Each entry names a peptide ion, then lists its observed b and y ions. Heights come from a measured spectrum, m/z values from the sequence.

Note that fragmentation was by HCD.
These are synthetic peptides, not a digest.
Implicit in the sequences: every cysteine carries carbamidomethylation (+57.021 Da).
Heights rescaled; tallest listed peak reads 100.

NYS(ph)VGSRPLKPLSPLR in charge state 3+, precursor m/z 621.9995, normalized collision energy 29
175.119 11 y1
278.114 26 b2
341.716 50 y6²⁺
385.256 10 y3
405.763 6 y7²⁺
445.112 9 b3
472.288 25 y4
510.832 6 y9²⁺
585.372 14 y5
588.882 3 y10²⁺
632.398 6 y11²⁺
660.909 100 y12²⁺
682.425 78 y6
710.443 85 y13²⁺
793.943 36 y14²⁺
810.520 3 y7
1020.656 5 y9

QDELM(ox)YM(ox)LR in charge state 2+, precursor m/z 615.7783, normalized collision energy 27
175.119 17 y1
244.093 23 b2
288.203 21 y2
373.135 18 b3
373.172 6 y5²⁺
429.714 23 y6²⁺
435.238 29 y3
486.219 4 b4
494.236 2 y7²⁺
551.749 2 y8²⁺
598.302 100 y4
633.255 2 b5
745.337 58 y5
858.421 19 y6
987.464 15 y7
1102.491 7 y8

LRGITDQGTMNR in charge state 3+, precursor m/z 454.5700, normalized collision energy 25
175.119 8 y1
210.605 1 y3²⁺
261.129 6 y4²⁺
270.192 3 b2
271.176 6 b5²⁺
289.162 17 y2
328.690 17 b6²⁺
353.669 3 y6²⁺
392.719 6 b7²⁺
420.202 45 y3
421.230 3 b8²⁺
440.298 29 b4
521.250 26 y4
541.346 24 b5
578.271 78 y5
624.809 100 y11²⁺
656.373 50 b6
706.330 5 y6
784.431 9 b7
841.453 6 b8

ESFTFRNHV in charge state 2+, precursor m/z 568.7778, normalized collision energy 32
118.086 5 y1
217.082 21 b2
255.145 23 y2
336.682 4 y5²⁺
364.150 3 b3
369.188 9 y3
387.206 19 y6²⁺
460.741 36 y7²⁺
465.198 3 b4
504.257 37 y8²⁺
510.238 43 b8²⁺
525.289 25 y4
672.358 59 y5
768.367 11 b6
773.405 100 y6
882.410 32 b7
920.474 50 y7
1007.506 15 y8
1019.469 12 b8

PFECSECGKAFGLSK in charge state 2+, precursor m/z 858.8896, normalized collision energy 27
147.113 57 y1
234.145 76 y2
245.128 100 b2
374.171 77 b3
404.250 53 y4
534.202 23 b4
551.319 55 y5
622.356 45 y6
672.308 42 y12²⁺
736.829 75 y13²⁺
742.321 25 b13²⁺
807.472 25 y8
810.363 94 y14²⁺
967.503 48 y9
1095.423 28 b9
1096.546 44 y10
1183.578 61 y11
1343.608 54 y12
1472.651 57 y13
1483.634 19 b13

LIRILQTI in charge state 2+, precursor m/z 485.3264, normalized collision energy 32
132.102 33 y1
227.175 5 b2
233.150 57 y2
248.684 2 b4²⁺
369.255 4 b6²⁺
383.277 20 b3
496.361 15 b4
609.445 54 b5
737.503 100 b6
743.477 17 y6
838.551 23 b7
856.561 4 y7

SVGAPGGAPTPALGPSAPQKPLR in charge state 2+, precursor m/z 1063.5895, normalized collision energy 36
175.119 12 y1
187.108 14 b2
244.129 44 b3
288.203 2 y2
315.166 7 b4
385.256 27 y3
513.351 9 y4
526.262 4 b7
582.348 8 y11²⁺
597.299 4 b8
617.867 3 y12²⁺
641.409 2 y5
666.393 32 y13²⁺
716.917 3 y14²⁺
738.462 43 y6
765.444 10 y15²⁺
800.962 3 y16²⁺
809.499 13 y7
896.531 4 y8
906.510 15 y19²⁺
970.539 2 y21²⁺
993.584 49 y9
1050.605 95 y10
1163.690 31 y11
1234.727 10 y12
1331.779 100 y13
1432.827 8 y14
1529.880 99 y15
1600.917 6 y16
1657.938 4 y17
1714.960 7 y18
1812.013 18 y19

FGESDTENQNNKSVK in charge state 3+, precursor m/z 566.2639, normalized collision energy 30
147.113 52 y1
205.097 73 b2
246.181 17 y2
333.213 45 y3
334.140 23 b3
421.172 8 b4
466.251 14 y8²⁺
530.773 6 y9²⁺
536.199 18 b5
575.351 31 y5
581.297 19 y10²⁺
637.246 14 b6
638.810 20 y11²⁺
682.326 55 y12²⁺
689.394 37 y6
746.847 38 y13²⁺
775.358 100 y14²⁺
931.496 42 y8
1060.538 19 y9
1161.586 8 y10
1276.613 4 y11

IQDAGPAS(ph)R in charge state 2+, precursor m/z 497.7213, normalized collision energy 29
175.119 11 y1
242.150 100 b2
357.177 47 b3
441.179 10 y8²⁺
510.207 11 y4
567.229 39 y5
638.266 25 y6
753.293 88 y7

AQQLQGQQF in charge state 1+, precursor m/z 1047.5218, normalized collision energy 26
200.103 19 b2
294.145 19 y2
328.162 98 b3
441.246 95 b4
569.304 94 b5
607.283 100 y5
626.326 59 b6
720.367 71 y6
754.384 98 b7
848.426 52 y7
882.443 92 b8

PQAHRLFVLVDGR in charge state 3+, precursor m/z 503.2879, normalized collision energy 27
175.119 3 y1
226.119 24 b2
232.140 48 y2
280.164 1 y5²⁺
295.662 3 b5²⁺
297.156 6 b3
347.167 9 y3
352.204 6 b6²⁺
425.738 20 b7²⁺
446.236 16 y4
475.272 27 b8²⁺
531.814 16 b9²⁺
537.825 4 y9²⁺
559.320 19 y5
581.348 5 b10²⁺
606.354 20 y10²⁺
638.862 21 b11²⁺
641.873 100 y11²⁺
658.388 12 y6
703.400 2 b6
705.902 62 y12²⁺
805.457 4 y7
850.468 3 b7
918.541 2 y8
949.537 4 b8

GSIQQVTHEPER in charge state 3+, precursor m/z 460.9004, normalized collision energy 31
145.061 40 b2
175.119 98 y1
258.145 17 b3
334.162 38 y5²⁺
384.685 45 y6²⁺
401.214 100 y3
434.220 43 y7²⁺
498.249 29 y8²⁺
530.257 57 y4
562.278 36 y9²⁺
618.820 43 y10²⁺
667.316 45 y5
768.363 74 y6
867.432 38 y7
995.490 21 y8

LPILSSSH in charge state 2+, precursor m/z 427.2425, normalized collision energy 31
156.077 51 y1
211.144 50 b2
243.109 21 y2
324.228 11 b3
330.141 17 y3
370.701 57 y7²⁺
417.173 47 y4
437.312 2 b4
530.257 100 y5
643.341 43 y6
740.394 15 y7